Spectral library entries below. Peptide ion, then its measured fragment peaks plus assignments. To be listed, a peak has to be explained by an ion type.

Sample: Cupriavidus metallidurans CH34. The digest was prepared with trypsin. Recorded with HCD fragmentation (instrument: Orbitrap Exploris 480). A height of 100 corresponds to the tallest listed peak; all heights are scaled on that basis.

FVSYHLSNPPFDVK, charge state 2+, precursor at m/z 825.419
219.149 40 a2
223.155 10 int. HL-CO
246.181 40 y2
247.144 17 b2
251.151 18 int. HL
301.130 11 int. YH
316.163 14 b3-H2O
334.176 15 b3
361.207 13 y3
370.150 9 int. SYH-H2O
388.163 24 int. SYH
452.225 9 int. HLSN
457.208 55 int. PPFD
459.223 8 int. PFDV
556.276 13 int. PPFDV
577.306 15 y10^2
605.333 18 y5
606.305 27 a5
634.301 24 b5
702.382 100 y6
747.381 15 b6
816.424 15 y7
834.411 8 b7
903.455 33 y8
930.448 16 b8-H2O
948.457 28 b8
1016.540 23 y9
1153.606 12 y10
1404.669 9 b12
How sure: 99%

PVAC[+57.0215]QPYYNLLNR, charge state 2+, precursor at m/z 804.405
169.134 74 a2
171.113 4 int. VA
175.119 16 y1
197.129 40 b2
232.076 11 int. AC[+57.0215]
268.165 27 b3
289.097 4 int. C[+57.0215]Q
289.163 5 y2
360.133 3 int. AC[+57.0215]Q
400.204 6 a4
428.196 12 b4
556.252 6 b5
629.369 8 y5
651.314 4 int. PYYNL
792.432 4 y6
955.506 9 y7
1035.517 7 y8-NH3
1052.550 100 y8
1163.604 11 y9-NH3
1180.613 22 y9
1323.631 6 y10-NH3
1340.632 23 y10
1394.657 6 y11-NH3
1411.688 37 y11
1510.740 6 y12
How sure: 99%

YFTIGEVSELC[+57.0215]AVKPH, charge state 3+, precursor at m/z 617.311
156.077 37 y1
253.129 65 y2
283.144 100 a2
311.138 36 b2
381.226 27 y3
394.174 22 b3-H2O
412.188 14 b3
551.335 16 y5
694.341 10 y6-NH3
711.366 39 y6
953.473 18 y8
1040.519 27 y9
1325.658 16 y12
How sure: 99%

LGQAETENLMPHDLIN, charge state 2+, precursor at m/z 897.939
171.113 21 b2
246.146 8 y2
257.125 26 int. GQA
271.177 10 a3
299.171 64 b3
302.132 7 int. AET
342.206 11 y3-NH3
345.140 7 int. TEN
350.145 45 int. PHD
370.207 16 b4
386.164 10 int. GQAE
463.228 56 int. PHDL
479.264 8 int. HDLI
576.315 53 int. PHDLI
594.281 19 y5-NH3
611.310 30 y5
690.361 11 y6-H2O
691.345 26 y6-NH3
708.367 100 y6
821.395 7 y7-H2O
826.365 8 b8-NH3
839.399 16 y7
843.382 7 b8
1066.536 10 y9
1296.625 17 y11
1408.639 8 y12-NH3
1479.684 8 y13-NH3
1496.716 9 y13
How sure: 99%

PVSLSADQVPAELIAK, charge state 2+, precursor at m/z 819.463
169.133 100 a2
197.128 54 b2
201.123 16 y2-NH3
218.149 24 y2
256.166 45 a3
266.150 32 b3-H2O
284.161 58 b3
298.138 28 int. PAE
325.187 20 int. QVP
379.234 10 b4-H2O
402.165 10 int. SADQ
411.221 30 int. PAEL
444.320 11 y4
524.309 20 int. PAELI
741.450 77 y7
840.518 11 y8
897.472 13 b9
1083.606 18 y10
1241.685 21 y12
1441.791 16 y14
How sure: 98%